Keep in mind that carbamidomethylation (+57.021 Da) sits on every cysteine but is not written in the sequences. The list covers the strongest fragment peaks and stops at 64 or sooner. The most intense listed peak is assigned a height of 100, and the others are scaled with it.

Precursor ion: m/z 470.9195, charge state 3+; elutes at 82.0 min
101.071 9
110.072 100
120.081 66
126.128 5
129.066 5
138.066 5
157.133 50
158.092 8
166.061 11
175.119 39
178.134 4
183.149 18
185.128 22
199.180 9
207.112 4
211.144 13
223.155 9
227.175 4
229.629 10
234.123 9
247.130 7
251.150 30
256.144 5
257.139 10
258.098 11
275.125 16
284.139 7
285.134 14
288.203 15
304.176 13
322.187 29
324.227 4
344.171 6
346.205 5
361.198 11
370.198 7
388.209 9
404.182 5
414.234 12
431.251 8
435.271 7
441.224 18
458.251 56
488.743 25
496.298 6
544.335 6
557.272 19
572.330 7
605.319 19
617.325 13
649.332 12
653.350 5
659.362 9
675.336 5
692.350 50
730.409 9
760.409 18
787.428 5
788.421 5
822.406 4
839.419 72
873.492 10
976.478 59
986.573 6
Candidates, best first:
  LALHHFSFPWR, 99%
Mods: none; Formula: C70H95N19O13; Monoisotopic mass: 1409.7357 Da; Intensity explained: 75%; Bonds covered: 10 of 10; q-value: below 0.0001; Residues the ladder does not order: none
Assignments:
y1 175.119
y2 361.198
y3 458.251
y3++ 229.629
y4 605.319
y5 692.350
y6 839.419
y7 976.478
y7++ 488.743
y8++ 557.272
y10++ 649.332
b2 185.128
b4 435.271
b5 572.330
y1-NH3 158.092
y2-NH3 344.171
y3-NH3 441.224
b7-H2O 788.421
a2 157.133
a5 544.335
LH-CO internal 223.155
HH-CO internal 247.130
LH internal 251.150
PW-CO internal 256.144
HF-CO internal 257.139
HH internal 275.125
PW internal 284.139
HF internal 285.134
ALH internal 322.187
LHH internal 388.209
imm. H 110.072
imm. F 120.081

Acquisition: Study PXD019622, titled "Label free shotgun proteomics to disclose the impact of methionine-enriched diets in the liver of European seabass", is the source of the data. The origin of the sample is Dicentrarchus labrax. Protein digestion was performed with trypsin. Measurements were performed with Q Exactive as the instrument.